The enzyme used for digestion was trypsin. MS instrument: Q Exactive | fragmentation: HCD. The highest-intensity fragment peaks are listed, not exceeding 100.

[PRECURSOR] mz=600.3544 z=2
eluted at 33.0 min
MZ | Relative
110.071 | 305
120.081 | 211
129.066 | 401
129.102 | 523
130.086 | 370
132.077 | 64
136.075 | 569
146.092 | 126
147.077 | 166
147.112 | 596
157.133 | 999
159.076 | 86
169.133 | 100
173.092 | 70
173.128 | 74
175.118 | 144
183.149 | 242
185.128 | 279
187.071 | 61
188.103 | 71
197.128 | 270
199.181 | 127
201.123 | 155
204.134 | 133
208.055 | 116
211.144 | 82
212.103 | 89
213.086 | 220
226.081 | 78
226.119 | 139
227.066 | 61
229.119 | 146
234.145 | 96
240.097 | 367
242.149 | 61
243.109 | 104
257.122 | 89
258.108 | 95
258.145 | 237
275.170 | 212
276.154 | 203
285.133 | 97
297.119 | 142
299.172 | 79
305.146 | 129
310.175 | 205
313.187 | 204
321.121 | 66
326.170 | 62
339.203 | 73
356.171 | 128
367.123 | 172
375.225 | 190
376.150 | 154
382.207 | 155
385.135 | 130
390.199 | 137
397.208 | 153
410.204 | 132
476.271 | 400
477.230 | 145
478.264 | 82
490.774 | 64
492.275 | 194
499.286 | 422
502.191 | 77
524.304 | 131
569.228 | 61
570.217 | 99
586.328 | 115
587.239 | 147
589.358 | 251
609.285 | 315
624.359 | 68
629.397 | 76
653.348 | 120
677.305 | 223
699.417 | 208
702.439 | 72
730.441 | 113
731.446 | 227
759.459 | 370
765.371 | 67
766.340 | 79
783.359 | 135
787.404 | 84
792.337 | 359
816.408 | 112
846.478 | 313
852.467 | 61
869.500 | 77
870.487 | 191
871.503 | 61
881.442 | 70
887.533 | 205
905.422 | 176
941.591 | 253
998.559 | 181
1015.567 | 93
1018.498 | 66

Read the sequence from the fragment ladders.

With m/z 600.3544 and charge 2+, the precursor has a neutral mass of 1198.694 Da.

y ladder from the C-terminus, baseline water + proton = 19.018:
y1 147.112: +128.094 = K
y2 276.154: +129.042 = E
y3 375.225: +99.071 = V
y4 476.271: +101.046 = T
y5 589.358: +113.087 = L/I
y6 702.439: +113.081 = L/I
y7 759.459: +57.020 = G
y9 1015.567: +256.108 = perhaps Q + Q
The gap from the last y ion to the whole peptide (MH+) is 184.13, which corresponds to a gap that fits A + L/I (order open)

From the N-terminus, the b series, with one proton (1.007) as its origin:
b2 185.128: +184.121 = a gap that fits A + L/I (order open)
b3 313.187: +128.059 = Q

Joining the ladders at b 313.187 and y 759.459: 128.06 = Q

Putting the steps together: [184.121]QQGLLTVEK. This is not a full sequence. Leu and Ile weigh the same, so both are written L.

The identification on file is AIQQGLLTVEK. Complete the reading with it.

Gap 184.121 -> AI (184.121)
Calculated mass 1198.692 Da; observed 1198.694 Da.

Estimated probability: 0.99
Fragment ions: 157.133 (a(2)), 147.112 (y(1)), 129.102 (y(1)-18), 499.286 (y(9)-18(2+)), 476.271 (y(4)), 130.086 (y(1)-17), 759.459 (y(7)), 185.128 (b(2)), 589.358 (y(5)), 258.145 (y(2)-18), 313.187 (b(3)), 276.154 (y(2)), 870.487 (y(8)-17), 375.225 (y(3)), 998.559 (y(9)-17), 1015.567 (y(9)), 299.172 (int(QGL)), 869.500 (y(8)-18), 702.439 (y(6))